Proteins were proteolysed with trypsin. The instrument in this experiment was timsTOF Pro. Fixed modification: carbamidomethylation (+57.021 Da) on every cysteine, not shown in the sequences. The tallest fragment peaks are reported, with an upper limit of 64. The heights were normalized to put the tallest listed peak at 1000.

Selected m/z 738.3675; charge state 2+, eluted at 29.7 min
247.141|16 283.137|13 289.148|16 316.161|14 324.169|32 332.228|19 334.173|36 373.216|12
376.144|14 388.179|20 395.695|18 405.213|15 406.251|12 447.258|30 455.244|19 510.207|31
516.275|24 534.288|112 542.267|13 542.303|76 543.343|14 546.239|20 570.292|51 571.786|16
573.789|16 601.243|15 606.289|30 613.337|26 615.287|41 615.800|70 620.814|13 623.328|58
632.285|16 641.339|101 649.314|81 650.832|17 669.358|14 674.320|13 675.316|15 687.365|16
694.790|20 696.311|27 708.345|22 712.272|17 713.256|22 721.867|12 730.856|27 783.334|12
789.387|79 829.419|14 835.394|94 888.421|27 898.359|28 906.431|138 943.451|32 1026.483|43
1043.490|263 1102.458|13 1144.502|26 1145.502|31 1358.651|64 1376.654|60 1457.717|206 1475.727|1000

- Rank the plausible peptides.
  VFSVHAWDSDGKK
ID confidence: 99%

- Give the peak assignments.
  332.228 -> y3, 447.258 -> y4, 534.288 -> y5, 649.314 -> y6, 835.394 -> y7, 906.431 -> y8, 1043.490 -> y9, 571.786 -> y10(2+), 1376.654 -> y12, 247.141 -> b2, 334.173 -> b3, 641.339 -> b6, 1144.502 -> b10, 516.275 -> y5-H2O, 632.285 -> y6-NH3, 888.421 -> y8-H2O, 606.289 -> y11-H2O(2+), 1358.651 -> y12-H2O, 316.161 -> b3-H2O, 623.328 -> b6-H2O, 405.213 -> b7-H2O(2+), 1475.727 -> precursor, 388.179 -> int SDGK, 510.207 -> int HAWD, 1145.502 -> b10 iso1

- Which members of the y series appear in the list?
  y3, y4, y5, y6, y7, y8, y9, y10 and y12.